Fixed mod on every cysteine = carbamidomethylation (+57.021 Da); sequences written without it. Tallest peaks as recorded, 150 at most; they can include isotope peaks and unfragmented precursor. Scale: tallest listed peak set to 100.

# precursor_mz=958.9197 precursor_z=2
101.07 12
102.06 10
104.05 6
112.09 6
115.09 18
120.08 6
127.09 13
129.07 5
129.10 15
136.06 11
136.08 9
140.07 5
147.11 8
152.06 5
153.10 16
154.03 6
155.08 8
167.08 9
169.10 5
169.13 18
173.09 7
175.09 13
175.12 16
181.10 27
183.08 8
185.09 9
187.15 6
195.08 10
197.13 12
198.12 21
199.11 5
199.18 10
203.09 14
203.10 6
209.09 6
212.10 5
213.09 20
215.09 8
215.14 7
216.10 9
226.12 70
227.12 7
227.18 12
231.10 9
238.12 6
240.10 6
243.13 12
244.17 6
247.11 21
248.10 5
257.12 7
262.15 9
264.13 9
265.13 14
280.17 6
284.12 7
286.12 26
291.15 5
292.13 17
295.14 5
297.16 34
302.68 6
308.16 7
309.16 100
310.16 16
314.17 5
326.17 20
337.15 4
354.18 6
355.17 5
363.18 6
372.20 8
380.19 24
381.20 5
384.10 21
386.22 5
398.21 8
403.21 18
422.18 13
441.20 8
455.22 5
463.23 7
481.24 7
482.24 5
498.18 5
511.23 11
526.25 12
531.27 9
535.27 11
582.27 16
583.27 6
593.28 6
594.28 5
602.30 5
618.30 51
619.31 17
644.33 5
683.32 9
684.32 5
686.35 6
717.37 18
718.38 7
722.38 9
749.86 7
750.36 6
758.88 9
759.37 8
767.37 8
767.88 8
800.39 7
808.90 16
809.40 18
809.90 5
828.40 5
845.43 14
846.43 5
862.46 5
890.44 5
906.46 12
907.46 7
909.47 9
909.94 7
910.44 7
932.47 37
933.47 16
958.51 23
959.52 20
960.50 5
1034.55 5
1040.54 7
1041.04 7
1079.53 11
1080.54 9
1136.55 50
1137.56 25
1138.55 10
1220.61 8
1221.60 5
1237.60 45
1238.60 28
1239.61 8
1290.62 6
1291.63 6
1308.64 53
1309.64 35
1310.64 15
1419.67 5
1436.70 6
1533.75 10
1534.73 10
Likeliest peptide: AMT[Phospho]PQATGFSQVSQRPM
Confidence in the match: 99%
Modified residues: phosphorylation on T3; Calculated mass: 1915.8322 Da; Mass error: -3.8 ppm; Backbone bonds with an ion: 14 of 16; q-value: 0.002; From protein: Actin-related protein 2/3 complex subunit 5 (NCU03438, Q1K5B4); Organism: Neurospora crassa; Peptide ends: one end was not made by the enzyme; Order not shown by the fragments: A1-M2, P16-M17
Peak assignments:
247.11	y2
403.21	y3
531.27	y4
618.30	y5
717.37	y6
845.43	y7
932.47	y8
1079.53	y9
1136.55	y10
1237.60	y11
1308.64	y12
1436.70	y13
1533.75	y14
767.37	y14++
203.09	b2
384.10	b3
828.40	y7-NH3
1290.62	y12-H2O
1419.67	y13-NH3
808.90	y15-H3PO4++
286.12	b3-H3PO4
511.23	b5-H3PO4
582.27	b6-H3PO4
683.32	b7-H3PO4
175.09	a2
909.94	parent-H3PO4++
292.13	internal-GFS
297.16	internal-PQA
372.20	internal-SQR
398.21	internal-PQAT
602.30	internal-PQATGF
101.07	immonium Q
104.05	immonium M
112.09	immonium R-NH3
120.08	immonium F
583.27	b6-H3PO4 isotope
619.31	y5 isotope
718.38	y6 isotope
809.40	y15-H3PO4++ isotope
809.90	y15-H3PO4++ 2nd isotope
910.44	parent-H3PO4++ isotope
933.47	y8 isotope
1080.54	y9 isotope
1137.56	y10 isotope
1138.55	y10 2nd isotope
1238.60	y11 isotope
1239.61	y11 2nd isotope
1291.63	y12-H2O isotope
1309.64	y12 isotope
1310.64	y12 2nd isotope

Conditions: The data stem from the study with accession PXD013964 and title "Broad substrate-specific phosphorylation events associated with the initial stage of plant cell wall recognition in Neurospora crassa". The sample was obtained from Neurospora crassa. Enzyme used for proteolysis: trypsin. Spectrometer: Q Exactive.